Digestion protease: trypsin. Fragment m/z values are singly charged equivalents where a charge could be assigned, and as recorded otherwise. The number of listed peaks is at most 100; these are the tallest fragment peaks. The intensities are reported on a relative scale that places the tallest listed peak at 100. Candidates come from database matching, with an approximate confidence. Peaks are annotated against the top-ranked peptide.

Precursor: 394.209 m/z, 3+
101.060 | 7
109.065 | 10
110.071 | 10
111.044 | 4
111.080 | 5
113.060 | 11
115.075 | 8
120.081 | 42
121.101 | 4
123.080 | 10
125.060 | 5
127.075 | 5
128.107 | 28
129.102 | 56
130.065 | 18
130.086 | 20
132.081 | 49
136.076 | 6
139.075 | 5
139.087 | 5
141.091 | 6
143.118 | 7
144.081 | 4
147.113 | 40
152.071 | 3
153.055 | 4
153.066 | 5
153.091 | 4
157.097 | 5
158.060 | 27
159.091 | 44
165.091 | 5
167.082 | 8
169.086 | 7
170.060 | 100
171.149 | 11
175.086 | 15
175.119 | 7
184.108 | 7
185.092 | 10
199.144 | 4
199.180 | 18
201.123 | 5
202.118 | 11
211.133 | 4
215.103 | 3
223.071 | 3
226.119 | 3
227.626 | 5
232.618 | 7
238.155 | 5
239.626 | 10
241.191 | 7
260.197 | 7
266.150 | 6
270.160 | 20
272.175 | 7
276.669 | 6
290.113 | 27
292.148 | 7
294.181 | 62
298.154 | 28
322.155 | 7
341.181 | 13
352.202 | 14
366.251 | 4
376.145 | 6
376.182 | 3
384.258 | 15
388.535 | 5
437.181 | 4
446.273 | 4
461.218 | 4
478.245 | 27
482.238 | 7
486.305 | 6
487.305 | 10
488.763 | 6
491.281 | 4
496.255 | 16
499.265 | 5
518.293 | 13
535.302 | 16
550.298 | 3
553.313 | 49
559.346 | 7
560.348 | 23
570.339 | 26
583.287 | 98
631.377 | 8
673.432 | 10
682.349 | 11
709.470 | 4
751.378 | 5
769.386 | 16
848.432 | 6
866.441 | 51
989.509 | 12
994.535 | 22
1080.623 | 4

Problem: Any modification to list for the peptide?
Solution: Yes - oxidation on W7.

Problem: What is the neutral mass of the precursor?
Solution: 1179.605 Da, found by subtracting 1.00728 from the m/z and multiplying the difference by 3.

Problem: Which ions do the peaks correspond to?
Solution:
583.29 y4
294.18 y2
129.10 y1-H2O
866.44 y7
159.09 imm. W
120.08 imm. F
147.11 y1
298.15 b2-NH3
478.25 y3-H2O
994.54 y8
130.09 y1-NH3
769.39 y6
496.26 y3
682.35 y5
482.24 b4-NH3
292.15 y4(2+)
848.43 y7-H2O
488.76 y8-H2O(2+)
499.27 b4
751.38 y6-H2O
388.54 p-NH3(3+)
437.18 int SW(+15.99)F

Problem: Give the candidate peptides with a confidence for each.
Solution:
1. WKPSVSW(+15.99)FK | 0.90

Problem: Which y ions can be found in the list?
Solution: y1, y2, y3, y4, y5, y6, y7 and y8.